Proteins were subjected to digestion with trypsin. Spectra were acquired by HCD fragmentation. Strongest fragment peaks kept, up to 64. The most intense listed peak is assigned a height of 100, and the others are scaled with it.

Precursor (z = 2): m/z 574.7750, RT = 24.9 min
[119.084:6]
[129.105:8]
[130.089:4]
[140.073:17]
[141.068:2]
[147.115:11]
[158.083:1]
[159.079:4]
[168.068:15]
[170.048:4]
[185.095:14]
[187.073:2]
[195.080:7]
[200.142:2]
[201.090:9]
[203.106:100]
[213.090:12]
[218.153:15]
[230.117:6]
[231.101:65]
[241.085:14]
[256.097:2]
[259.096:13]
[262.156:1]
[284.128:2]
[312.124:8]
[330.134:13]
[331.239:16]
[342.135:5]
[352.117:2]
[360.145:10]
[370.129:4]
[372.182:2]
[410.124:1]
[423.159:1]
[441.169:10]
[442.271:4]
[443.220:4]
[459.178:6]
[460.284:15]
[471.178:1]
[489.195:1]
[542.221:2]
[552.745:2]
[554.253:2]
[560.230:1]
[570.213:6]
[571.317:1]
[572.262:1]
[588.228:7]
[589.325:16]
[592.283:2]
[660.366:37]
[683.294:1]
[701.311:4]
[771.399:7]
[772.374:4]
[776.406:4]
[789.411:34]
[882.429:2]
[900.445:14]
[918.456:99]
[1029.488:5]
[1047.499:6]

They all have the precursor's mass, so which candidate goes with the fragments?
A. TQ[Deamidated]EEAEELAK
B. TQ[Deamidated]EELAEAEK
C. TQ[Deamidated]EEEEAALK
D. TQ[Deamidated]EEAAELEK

TQ[Deamidated]EEAEELAK (A).

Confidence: very high, 99%
Peak identities:
y_1 147.12
y_2 218.15
y_3 331.24
y_4 460.28
y_5 589.33
y_6 660.37
y_7 789.41
y_8 918.46
y_9 1047.50
b_2 231.10
b_3 360.15
b_4 489.20
b_5 560.23
y_1-H2O 129.11
y_1-NH3 130.09
y_2-H2O 200.14
y_4-H2O 442.27
y_5-H2O 571.32
y_7-H2O 771.40
y_8-H2O 900.45
y_9-H2O 1029.49
b_2-H2O 213.09
b_3-H2O 342.14
b_4-H2O 471.18
b_5-H2O 542.22
a_2 203.11
internal EA 201.09
internal Q[Deamidated]E-H2O 241.09
internal Q[Deamidated]E 259.10
internal EEA-H2O 312.12
internal EEA 330.13
internal EEL 372.18
internal AEEL 443.22
internal Q[Deamidated]EEA 459.18